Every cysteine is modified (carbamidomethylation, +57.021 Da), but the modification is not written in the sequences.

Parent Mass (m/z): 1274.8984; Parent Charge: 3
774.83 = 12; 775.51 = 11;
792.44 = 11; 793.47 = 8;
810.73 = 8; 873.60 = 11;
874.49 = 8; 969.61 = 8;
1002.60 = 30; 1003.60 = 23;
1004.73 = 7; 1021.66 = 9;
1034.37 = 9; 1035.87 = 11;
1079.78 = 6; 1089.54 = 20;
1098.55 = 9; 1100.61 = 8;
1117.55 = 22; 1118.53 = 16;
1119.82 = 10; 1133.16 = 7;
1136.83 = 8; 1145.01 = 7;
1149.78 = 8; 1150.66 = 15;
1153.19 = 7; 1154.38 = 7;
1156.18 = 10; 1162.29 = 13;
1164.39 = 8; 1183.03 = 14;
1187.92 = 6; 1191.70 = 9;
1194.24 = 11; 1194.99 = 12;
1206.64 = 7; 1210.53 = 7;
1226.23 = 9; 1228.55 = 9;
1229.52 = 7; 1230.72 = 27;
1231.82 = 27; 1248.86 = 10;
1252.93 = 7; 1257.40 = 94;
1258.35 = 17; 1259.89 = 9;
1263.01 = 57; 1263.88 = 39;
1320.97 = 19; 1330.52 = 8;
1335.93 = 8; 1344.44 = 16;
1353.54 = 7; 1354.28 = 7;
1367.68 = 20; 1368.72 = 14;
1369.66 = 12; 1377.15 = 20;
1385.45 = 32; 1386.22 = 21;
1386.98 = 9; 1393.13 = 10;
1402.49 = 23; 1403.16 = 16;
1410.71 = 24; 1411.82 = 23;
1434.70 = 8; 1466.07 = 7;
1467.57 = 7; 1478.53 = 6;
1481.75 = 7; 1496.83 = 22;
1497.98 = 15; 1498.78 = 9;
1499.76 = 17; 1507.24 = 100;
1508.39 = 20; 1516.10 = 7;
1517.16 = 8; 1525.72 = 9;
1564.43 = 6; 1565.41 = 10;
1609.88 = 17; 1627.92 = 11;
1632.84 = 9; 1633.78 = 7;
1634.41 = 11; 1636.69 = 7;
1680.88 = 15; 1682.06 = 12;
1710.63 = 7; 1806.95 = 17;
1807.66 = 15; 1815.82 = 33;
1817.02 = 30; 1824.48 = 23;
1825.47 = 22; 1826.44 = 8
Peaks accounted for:
873.60  y7
1002.60  y8
1117.55  y9
1230.72  y10
1367.68  y11
1496.83  y12
1609.88  y13
1680.88  y14
969.61  y16²⁺
1034.37  y17²⁺
1385.45  y23²⁺
1507.24  y26²⁺
1499.76  b14
1627.92  b15
1228.55  b22²⁺
1100.61  y9-NH3
792.44  b7-H2O
1481.75  b14-H2O
1815.82  b32-H2O²⁺
1098.55  y18²⁺ or b20-H2O²⁺
1003.60  y8 M+1
1118.53  y9 M+1
1368.72  y11 M+1
1497.98  y12 M+1
1682.06  y14 M+1
Putative peptide: ELNSNHDGADETSEKEQ[+0.9840]QEAIEHIDEVQNEIDR
Estimated confidence: tentative
Next best: ELNSNHDGADETSEKEQQ[+0.9840]EAIEHIDEVQNEIDR (speculative); ELNSNHDGADETSEKEQQEAIEHIDEVQN[+0.9840]EIDR (speculative); ELNSNHDGADETSEKEQQEAIEHIDEVQ[+0.9840]NEIDR (speculative)
Same sequence; the site is what is uncertain.
Source protein: Isoform 2 of Protein SET (Set, Q9EQU5-2); Location: 12-44; Observed mass: 3821.673 Da

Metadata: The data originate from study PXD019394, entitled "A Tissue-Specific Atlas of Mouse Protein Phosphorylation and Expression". Sample from Mus musculus. Sample conditions: run type: fraction series; material: brain; extract: whole proteome, in-gel tryptic digest; fraction: 9. Proteolysis: trypsin. The instrument was LTQ Orbitrap, and the fragmentation method was CID. Low-resolution MS/MS; allow 0.5 m/z on fragment masses.